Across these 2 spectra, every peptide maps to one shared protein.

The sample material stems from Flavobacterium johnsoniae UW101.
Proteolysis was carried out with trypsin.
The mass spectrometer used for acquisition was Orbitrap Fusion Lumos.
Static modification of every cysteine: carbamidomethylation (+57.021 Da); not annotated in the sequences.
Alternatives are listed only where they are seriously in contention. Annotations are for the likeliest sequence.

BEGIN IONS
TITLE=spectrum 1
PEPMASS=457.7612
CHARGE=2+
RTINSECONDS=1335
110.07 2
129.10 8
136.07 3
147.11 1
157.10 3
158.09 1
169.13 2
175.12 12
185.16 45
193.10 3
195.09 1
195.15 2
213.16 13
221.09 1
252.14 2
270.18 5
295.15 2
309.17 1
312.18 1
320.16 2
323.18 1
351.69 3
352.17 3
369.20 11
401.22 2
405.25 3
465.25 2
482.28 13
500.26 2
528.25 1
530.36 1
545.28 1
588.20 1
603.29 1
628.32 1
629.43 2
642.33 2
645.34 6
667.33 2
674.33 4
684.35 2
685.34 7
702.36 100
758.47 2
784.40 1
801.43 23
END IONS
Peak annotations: y(1) (175.12) | y(2) (312.18) | y(3) (369.20) | y(4) (482.28) | y(5) (645.34) | y(5)²⁺ (323.18) | y(6) (702.36) | y(6)²⁺ (351.69) | y(7) (801.43) | y(7)²⁺ (401.22) | b(2) (213.16) | b(3) (270.18) | y(1)-NH3 (158.09) | y(2)-NH3 (295.15) | y(3)-NH3 (352.17) | y(4)-NH3 (465.25) | y(5)-NH3 (628.32) | y(6)-NH3 (685.34) | y(7)-NH3 (784.40) | b(2)-H2O (195.15) | a(2) (185.16) | internal VG-CO (129.10) | internal VG (157.10) | internal GY-CO (193.10) | internal GH (195.09) | internal GY (221.09) | internal VGY (320.16) | immonium H (110.07) | immonium Y (136.07)
Peptide call: IVGYIGHR - very high

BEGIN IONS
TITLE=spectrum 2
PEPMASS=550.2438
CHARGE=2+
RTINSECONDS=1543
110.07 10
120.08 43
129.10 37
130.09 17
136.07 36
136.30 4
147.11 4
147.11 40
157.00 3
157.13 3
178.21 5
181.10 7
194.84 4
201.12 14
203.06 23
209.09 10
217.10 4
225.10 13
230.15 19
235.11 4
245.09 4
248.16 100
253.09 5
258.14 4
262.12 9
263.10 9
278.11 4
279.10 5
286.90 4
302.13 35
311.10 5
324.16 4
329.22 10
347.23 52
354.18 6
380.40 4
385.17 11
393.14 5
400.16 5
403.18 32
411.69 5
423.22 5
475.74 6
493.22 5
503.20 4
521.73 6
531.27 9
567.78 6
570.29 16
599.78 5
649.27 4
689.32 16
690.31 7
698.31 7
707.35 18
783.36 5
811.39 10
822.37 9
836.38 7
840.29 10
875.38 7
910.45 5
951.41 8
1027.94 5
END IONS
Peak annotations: y(1) (147.11) | y(3) (423.22) | y(4) (570.29) | y(5) (707.35) | y(5)²⁺ (354.18) | y(6) (822.37) | y(6)²⁺ (411.69) | y(7)²⁺ (493.22) | y(8)²⁺ (521.73) | b(3) (278.11) | b(4) (393.14) | b(7) (840.29) | y(1)-H2O (129.10) | y(1)-NH3 (130.09) | y(6)-NH3²⁺ (403.18) | internal DHF (400.16) | immonium H (110.07) | immonium F (120.08) | immonium Y (136.07)
Peptide call: GGYDHFM[Dioxidation]LK - high

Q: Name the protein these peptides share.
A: Glutamine--fructose-6-phosphate aminotransferase [isomerizing] (glmS, A5FLQ7).

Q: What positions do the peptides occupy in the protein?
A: IVGYIGHR (4-11), GGYDHFMLK (253-261).

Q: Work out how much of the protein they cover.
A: Sequence coverage: 17/616 residues, 3%.